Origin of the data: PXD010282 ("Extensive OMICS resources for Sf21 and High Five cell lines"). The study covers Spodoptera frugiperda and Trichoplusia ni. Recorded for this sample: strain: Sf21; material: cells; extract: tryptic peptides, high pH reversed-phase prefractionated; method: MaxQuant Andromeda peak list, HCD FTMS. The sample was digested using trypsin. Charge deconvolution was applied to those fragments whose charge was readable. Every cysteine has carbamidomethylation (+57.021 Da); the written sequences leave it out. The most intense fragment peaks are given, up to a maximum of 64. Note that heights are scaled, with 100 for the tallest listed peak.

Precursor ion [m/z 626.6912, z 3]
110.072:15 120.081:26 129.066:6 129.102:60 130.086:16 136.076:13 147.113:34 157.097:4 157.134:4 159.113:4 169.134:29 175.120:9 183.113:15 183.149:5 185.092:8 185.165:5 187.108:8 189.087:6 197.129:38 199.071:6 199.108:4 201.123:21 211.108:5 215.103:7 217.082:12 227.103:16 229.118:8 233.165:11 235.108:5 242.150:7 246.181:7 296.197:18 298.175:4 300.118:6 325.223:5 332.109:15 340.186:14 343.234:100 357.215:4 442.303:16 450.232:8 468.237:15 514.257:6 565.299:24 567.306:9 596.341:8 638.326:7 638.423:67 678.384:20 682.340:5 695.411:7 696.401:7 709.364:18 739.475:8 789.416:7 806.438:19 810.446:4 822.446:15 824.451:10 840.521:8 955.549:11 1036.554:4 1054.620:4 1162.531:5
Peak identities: 147.113: y1 +K | 246.181: y2 +V | 343.234: y3 +P | 442.303: y4 +V | 638.423: y6 +PV | 739.475: y7 +T | 840.521: y8 +T | 955.549: y9 +D | 1054.620: y10 +V | 229.118: b2 +EV | 357.215: b3 +K | 696.401: b6 +PEL | 824.451: b7 +Q | 129.102: y1-H2O | 130.086: y1-NH3 | 325.223: y3-H2O | 211.108: b2-H2O | 340.186: b3-NH3 | 565.299: b5-H2O | 678.384: b6-H2O | 806.438: b7-H2O | 201.123: a2 | 169.134: internal PV-CO | 187.108: internal VD-CO | 189.087: internal DT-CO | 197.129: internal PV | 199.071: internal DT-H2O | 199.108: internal TP | 215.103: internal VD | 217.082: internal DT | 227.103: internal PE | 242.150: internal LQ | 296.197: internal PVV | 298.175: internal TPV | 682.340: internal PELQVD
Suggested sequence: EVKPELQVDTTPVVPVK [firm, 99%]
Molecular formula: C85H144N20O27 | Precursor mass error: +0.4 ppm | Backbone bonds with an ion: 12 of 16 | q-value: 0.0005 | Taxon: Spodoptera frugiperda